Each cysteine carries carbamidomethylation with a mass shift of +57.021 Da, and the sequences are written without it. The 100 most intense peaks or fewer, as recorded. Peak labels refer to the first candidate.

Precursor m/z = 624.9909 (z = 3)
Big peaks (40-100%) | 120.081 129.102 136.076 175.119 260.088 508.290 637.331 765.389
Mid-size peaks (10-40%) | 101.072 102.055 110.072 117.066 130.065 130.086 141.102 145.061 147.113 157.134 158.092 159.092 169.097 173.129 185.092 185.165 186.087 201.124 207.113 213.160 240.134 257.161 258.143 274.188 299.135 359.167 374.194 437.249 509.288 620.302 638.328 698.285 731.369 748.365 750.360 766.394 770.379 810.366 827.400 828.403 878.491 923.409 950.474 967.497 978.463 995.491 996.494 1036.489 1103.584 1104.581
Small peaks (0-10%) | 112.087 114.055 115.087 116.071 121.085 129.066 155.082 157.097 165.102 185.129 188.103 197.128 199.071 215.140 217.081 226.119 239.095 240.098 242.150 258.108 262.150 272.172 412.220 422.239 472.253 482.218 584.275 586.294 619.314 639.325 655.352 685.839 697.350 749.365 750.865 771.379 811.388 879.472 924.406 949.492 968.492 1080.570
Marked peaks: 101.072: immonium Q, 102.055: immonium E, 112.087: immonium R-NH3, 136.076: immonium Y, 158.092: a2, 175.119: y1, 186.087: b2, 226.119: int. GPA, 257.161: y2-NH3, 274.188: y2, 374.194: y6-H2O²⁺, 437.249: y3, 508.290: y4, 619.314: p-NH3³⁺, 620.302: y5-NH3, 637.331: y5, 638.328: y5+i, 748.365: y6-NH3, 749.365: y6-NH3+i, 765.389: y6, 766.394: y6+i, 995.491: b10, 996.494: b10+i, 1103.584: y10, 1104.581: y10+i
Sequence: [Carbamyl]-AANLSRNGPALQEAYVR
Est. probability: 90%
Chemical formula: C79H129N27O26 | Backbone bonds with an ion: 9 of 16 | Protein: Drebrin-like protein (DBNL, Q9UJU6) | Location: 2-18 | Observed mass: 1871.951 Da | Stretches of unproven order: A1-A2, N3-N7, G8-A10

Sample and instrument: The biological material was derived from Homo sapiens. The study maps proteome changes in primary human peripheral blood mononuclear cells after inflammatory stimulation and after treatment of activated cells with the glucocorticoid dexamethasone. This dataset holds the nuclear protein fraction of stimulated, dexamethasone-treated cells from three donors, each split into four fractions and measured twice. Sample conditions: material: peripheral blood mononuclear cells; treatment: inflammatory stimulation plus dexamethasone; extract: nuclear proteins; method: Q Exactive LC-MS/MS. Digestion protease: trypsin. How were the ions fragmented? By HCD.